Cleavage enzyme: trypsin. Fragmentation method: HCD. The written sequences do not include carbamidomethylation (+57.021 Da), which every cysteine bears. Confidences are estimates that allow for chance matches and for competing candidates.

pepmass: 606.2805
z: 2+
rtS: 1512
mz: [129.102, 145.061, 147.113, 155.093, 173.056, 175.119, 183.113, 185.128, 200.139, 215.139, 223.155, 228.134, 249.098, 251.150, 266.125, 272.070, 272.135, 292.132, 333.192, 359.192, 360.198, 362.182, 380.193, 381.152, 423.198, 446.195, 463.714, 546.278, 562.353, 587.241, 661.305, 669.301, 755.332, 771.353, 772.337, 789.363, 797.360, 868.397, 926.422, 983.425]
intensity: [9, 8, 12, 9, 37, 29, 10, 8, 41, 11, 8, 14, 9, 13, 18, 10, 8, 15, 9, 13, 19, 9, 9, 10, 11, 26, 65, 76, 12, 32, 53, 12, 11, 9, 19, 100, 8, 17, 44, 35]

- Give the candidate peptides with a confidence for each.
  (carb)-EIHQDWANR [99%]

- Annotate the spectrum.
  145.061 = a1, 173.056 = b1, 175.119 = y1, 223.155 = IH-28 internal, 251.150 = IH internal, 266.125 = HQ internal, 272.135 = y2-17, 360.198 = y3, 381.152 = HQD internal, 423.198 = b3, 463.714 = y7^2, 546.278 = y4, 661.305 = y5, 771.353 = y6-18, 772.337 = y6-17, 789.363 = y6, 926.422 = y7

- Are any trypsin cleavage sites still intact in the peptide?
  Zero missed sites.